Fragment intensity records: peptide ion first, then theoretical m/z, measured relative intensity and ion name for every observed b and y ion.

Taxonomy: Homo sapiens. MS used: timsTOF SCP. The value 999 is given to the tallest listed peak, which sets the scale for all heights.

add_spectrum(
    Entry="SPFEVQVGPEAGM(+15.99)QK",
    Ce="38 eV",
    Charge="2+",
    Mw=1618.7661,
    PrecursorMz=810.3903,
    masses=[932.451, 560.271, 461.203, 833.382, 776.361, 688.330, 479.228, 787.398, 844.420, 332.160, 1473.668, 422.207, 550.265, 1060.509, 1070.515, 1159.578, 1288.620],
    heights=[999, 960, 833, 766, 629, 485, 437, 274, 271, 255, 252, 243, 175, 137, 128, 99, 61],
    annotation=["y9", "b5", "b4", "y8", "y7", "b6", "y4", "b7", "b8", "b3", "b14", "y3", "y5", "y10", "b10", "y11", "y12"]
)

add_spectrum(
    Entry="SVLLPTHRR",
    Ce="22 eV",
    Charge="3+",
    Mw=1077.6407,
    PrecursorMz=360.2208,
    masses=[333.693, 446.777, 569.327, 390.235, 666.379, 496.312, 779.464],
    heights=[999, 953, 748, 728, 695, 397, 232],
    annotation=["y5++", "y7++", "y4", "y6++", "y5", "y8++", "y6"]
)

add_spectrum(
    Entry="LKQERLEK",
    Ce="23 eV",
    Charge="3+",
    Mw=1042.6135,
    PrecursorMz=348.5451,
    masses=[465.772, 337.695, 401.725, 389.239, 449.261, 802.442, 674.383, 545.341, 276.155, 655.389],
    heights=[999, 544, 377, 354, 337, 295, 256, 190, 147, 141],
    annotation=["y7++", "y5++", "y6++", "y3", "b7++", "y6", "y5", "y4", "y2", "b5"]
)

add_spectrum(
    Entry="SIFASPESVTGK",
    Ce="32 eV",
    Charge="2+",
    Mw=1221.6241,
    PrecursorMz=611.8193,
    masses=[717.378, 875.447, 1022.515, 804.410, 305.182, 404.250, 419.229, 348.192, 506.261, 819.388, 491.282, 620.325],
    heights=[999, 621, 578, 462, 404, 247, 244, 235, 218, 209, 183, 160],
    annotation=["y7", "y9", "y10", "y8", "y3", "y4", "b4", "b3", "b5", "b8", "y5", "y6"]
)

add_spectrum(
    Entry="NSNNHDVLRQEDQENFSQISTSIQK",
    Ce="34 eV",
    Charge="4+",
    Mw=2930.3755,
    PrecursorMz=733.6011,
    masses=[663.367, 567.227, 897.393, 1014.444, 776.451, 475.287, 941.445, 1272.571],
    heights=[999, 946, 900, 818, 666, 500, 431, 68],
    annotation=["y6", "b5", "b15++", "b17++", "y7", "y4", "y16++", "b22++"]
)

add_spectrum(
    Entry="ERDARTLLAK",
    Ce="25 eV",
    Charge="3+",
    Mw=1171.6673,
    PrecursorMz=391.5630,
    masses=[513.788, 421.728, 386.756, 401.178, 478.270, 472.215, 365.186, 314.662, 331.234, 218.150, 286.151, 842.448, 955.532],
    heights=[999, 703, 691, 444, 384, 258, 222, 204, 173, 162, 141, 141, 121],
    annotation=["b9++", "b7++", "y7++", "b3", "b8++", "b4", "b6++", "b5++", "y3", "y2", "b2", "b7", "b8"]
)

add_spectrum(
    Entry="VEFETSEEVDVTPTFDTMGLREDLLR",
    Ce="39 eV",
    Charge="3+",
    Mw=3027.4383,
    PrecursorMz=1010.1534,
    masses=[401.233, 989.999, 1168.576, 1039.533, 229.118, 1262.615, 882.951, 1327.137, 602.329, 659.843, 505.229, 1050.463, 1104.054, 951.394, 693.309, 832.427, 1212.092, 376.187, 1165.490, 1264.558, 606.277, 822.352],
    heights=[999, 878, 870, 838, 822, 774, 741, 733, 620, 612, 604, 580, 516, 459, 443, 443, 403, 387, 379, 177, 97, 97],
    annotation=["y6++", "y17++", "y20++", "y18++", "b2", "y22++", "y15++", "y23++", "y10++", "y11++", "b4", "b9", "y19++", "b8", "b6", "y14++", "y21++", "b3", "b10", "b11", "b5", "b7"]
)

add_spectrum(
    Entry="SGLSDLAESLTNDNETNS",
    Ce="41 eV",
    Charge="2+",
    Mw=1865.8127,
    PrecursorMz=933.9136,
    masses=[894.344, 793.296, 321.140, 1007.428, 860.400, 450.183, 773.368, 573.288, 644.325],
    heights=[999, 926, 708, 627, 599, 590, 590, 418, 109],
    annotation=["y8", "y7", "y3", "y9", "b9", "y4", "b8", "b6", "b7"]
)

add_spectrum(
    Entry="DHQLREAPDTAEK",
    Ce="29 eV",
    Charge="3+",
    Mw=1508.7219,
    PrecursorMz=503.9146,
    masses=[531.752, 850.417, 565.296, 582.276, 390.193, 474.238, 494.236, 563.267, 629.325, 381.152, 425.712, 779.379, 697.855, 617.794, 347.193, 276.155, 253.093, 660.320, 1163.544, 682.315, 448.240, 860.400, 731.357, 1062.496],
    heights=[999, 858, 814, 596, 532, 508, 483, 467, 443, 439, 415, 415, 407, 395, 375, 367, 362, 326, 322, 274, 266, 222, 214, 157],
    annotation=["b9++", "b7", "y10++", "b10++", "b6++", "b8++", "b4", "y5", "y11++", "b3", "b7++", "b6", "y12++", "b11++", "y3", "y2", "b2", "y6", "b10", "b12++", "y4", "y8", "y7", "b9"]
)